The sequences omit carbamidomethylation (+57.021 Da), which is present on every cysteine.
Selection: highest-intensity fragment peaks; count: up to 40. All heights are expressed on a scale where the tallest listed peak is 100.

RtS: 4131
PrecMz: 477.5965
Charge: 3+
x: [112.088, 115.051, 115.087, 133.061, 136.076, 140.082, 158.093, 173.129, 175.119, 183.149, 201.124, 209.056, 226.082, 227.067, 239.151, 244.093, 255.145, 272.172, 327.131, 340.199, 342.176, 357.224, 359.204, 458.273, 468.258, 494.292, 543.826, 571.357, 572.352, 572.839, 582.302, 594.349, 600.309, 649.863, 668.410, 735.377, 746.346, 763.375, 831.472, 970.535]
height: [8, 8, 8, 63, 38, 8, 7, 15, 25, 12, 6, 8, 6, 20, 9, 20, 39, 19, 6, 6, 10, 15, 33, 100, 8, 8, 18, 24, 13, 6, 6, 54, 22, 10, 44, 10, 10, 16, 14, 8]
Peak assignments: 175.119 = y1+; 272.172 = y2+; 359.204 = y3+; 458.273 = y4+; 571.357 = y5+; 668.410 = y6+; 831.472 = y7+; 494.292 = y8++; 543.826 = y9++; 594.349 = y10++; 244.093 = b2+; 600.309 = b5+; 763.375 = b6+; 158.093 = y1-NH3+; 255.145 = y2-NH3+; 342.176 = y3-NH3+; 649.863 = y11-NH3++; 226.082 = b2-H2O+; 227.067 = b2-NH3+; 327.131 = b3-H2O+; 582.302 = b5-H2O+; 746.346 = b6-NH3+; 735.377 = a6+; 173.129 = internal TV-CO; 201.124 = internal TV; 357.224 = internal TVR; 112.088 = imm. R-NH3; 136.076 = imm. Y
First choice: DQTVRYPIVSPR
Chance of being right: 99%
Explained intensity: 79%
Protein: Aggrecan core protein (ACAN, P16112)
Protein positions: 531-542
Species: Homo sapiens
Observed mass: 1429.768 Da
Order not fixed by the main ion series: D1-Q2

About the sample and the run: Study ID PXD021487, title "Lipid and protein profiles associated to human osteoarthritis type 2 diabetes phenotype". The sample was taken from Homo sapiens. Sample conditions: material: cartilage; clinical group: osteoarthritis. The proteins underwent trypsin digestion. Peptides were fragmented with HCD and the spectra were recorded on Q Exactive.